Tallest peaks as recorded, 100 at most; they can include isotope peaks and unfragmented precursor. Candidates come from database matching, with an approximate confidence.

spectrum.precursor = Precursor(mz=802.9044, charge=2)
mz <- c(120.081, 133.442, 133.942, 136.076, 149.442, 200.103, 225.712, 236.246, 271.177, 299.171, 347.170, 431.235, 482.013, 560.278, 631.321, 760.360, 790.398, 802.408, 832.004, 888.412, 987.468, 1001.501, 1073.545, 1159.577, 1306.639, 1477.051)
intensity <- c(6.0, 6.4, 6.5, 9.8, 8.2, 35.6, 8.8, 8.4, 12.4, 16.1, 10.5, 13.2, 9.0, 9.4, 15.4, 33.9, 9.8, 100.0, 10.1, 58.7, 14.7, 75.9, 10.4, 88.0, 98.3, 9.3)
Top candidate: AGAVFSAIQEAEQQR
Confidence: 0.99
Modifications: none | Chemical formula: C68H109N21O24 | Error: -0.7 ppm | Share of listed intensity explained: 68% | Backbone bonds with an ion: 9 of 14 | Protein: Longitudinals lacking protein, isoforms H/M/V-like (LOC113497423, A0A7E5VWQ2) | Species: Trichoplusia ni | Observed mass: 1603.794 Da | Order not shown by the fragments: A1-A3, S6-A7, Q13-R15
Annotated peaks:
431.24,y3
560.28,y4
631.32,y5
760.36,y6
888.41,y7
1001.50,y8
1159.58,y10
1306.64,y11
200.10,b3
299.17,b4
271.18,a4
120.08,immonium F

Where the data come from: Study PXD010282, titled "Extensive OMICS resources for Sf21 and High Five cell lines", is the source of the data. The study covers Spodoptera frugiperda and Trichoplusia ni. Recorded for this sample: strain: High Five; material: cells; extract: tryptic peptides, high pH reversed-phase prefractionated; method: MaxQuant Andromeda peak list, HCD FTMS. The digesting enzyme was trypsin. Note that fragments of known charge are reported as if singly charged.